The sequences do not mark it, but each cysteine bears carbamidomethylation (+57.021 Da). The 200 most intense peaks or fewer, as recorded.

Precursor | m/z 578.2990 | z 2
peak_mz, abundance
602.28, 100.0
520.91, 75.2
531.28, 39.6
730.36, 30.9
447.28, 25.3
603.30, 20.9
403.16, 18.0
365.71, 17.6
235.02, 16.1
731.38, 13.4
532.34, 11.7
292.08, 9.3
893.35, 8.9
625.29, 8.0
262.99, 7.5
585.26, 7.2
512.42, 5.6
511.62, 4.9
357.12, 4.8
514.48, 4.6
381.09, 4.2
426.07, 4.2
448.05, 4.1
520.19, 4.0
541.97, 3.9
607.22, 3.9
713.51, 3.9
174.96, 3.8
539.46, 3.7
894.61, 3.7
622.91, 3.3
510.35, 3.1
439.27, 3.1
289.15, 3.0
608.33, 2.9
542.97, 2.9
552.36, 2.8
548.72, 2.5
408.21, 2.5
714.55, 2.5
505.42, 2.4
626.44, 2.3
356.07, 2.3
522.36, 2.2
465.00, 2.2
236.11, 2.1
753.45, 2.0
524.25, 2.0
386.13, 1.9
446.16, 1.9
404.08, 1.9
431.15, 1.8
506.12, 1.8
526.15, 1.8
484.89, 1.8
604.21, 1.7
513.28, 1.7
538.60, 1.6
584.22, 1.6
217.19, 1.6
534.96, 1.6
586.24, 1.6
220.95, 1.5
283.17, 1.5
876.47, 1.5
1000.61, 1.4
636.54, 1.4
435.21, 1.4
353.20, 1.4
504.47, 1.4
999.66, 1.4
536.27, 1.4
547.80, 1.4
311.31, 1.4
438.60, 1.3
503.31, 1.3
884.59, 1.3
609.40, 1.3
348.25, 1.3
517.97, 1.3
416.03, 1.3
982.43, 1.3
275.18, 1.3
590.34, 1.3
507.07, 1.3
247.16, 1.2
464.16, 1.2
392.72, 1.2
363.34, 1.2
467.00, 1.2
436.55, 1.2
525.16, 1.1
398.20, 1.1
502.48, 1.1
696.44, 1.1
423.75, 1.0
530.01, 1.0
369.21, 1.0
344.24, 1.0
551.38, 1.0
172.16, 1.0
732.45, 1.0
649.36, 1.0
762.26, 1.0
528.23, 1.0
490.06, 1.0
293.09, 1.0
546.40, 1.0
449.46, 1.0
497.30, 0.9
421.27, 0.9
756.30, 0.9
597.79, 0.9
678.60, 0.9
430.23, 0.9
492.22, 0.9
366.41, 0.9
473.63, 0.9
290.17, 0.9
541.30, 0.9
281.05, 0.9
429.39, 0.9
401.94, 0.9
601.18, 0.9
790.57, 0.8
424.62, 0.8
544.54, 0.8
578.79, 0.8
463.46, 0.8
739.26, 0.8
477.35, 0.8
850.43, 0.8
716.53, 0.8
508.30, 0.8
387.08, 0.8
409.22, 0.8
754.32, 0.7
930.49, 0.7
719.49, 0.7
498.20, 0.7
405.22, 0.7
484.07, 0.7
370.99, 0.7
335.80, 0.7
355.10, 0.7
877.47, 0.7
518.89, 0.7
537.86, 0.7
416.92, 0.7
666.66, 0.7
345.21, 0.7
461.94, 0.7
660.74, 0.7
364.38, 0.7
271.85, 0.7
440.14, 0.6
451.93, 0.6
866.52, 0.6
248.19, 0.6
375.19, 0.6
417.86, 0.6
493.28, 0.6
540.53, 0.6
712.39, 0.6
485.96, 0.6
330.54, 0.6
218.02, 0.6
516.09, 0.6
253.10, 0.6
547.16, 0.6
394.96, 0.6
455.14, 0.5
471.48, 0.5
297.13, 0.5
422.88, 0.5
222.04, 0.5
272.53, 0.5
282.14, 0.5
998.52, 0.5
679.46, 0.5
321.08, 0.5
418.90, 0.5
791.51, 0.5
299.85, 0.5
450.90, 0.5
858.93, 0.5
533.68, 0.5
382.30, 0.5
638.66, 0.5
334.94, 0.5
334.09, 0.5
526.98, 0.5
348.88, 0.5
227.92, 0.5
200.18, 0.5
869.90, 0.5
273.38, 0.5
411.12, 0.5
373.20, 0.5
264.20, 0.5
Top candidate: DFYKAKNNR (confidence 0.99)
Share of listed intensity explained: 65%; Taxon: Schizosaccharomyces pombe
Assigned peaks:
174.96	y1
235.02	a2
262.99	b2
289.15	y2
365.71	y6^2
403.16	y3
404.08	y3 iso1
408.21	b3-H2O
409.22	b3-H2O iso1
426.07	b3
447.28	y7^2
520.91	y8^2
531.28	y4
532.34	y4 iso1
585.26	y5-NH3
586.24	y5-NH3 iso1
602.28	y5
603.30	y5 iso1
607.22	b5-H2O
625.29	b5
626.44	b5 iso1
730.36	y6
731.38	y6 iso1
753.45	b6
754.32	b6 iso1
893.35	y7

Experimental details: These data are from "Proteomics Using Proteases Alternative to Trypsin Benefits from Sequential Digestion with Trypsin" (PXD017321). Sample from Schizosaccharomyces pombe OY26. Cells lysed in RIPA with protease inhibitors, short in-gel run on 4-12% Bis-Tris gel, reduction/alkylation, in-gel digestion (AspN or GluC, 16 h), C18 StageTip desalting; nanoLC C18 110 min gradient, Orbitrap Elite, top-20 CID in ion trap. The sample: strain: oy26; material: whole cell lysate; extract: in-gel digest with AspN. Digestion enzyme: Asp-N. Spectra from LTQ Orbitrap Elite, fragmentation method CID. The fragment scans are low resolution (about ±0.5 m/z).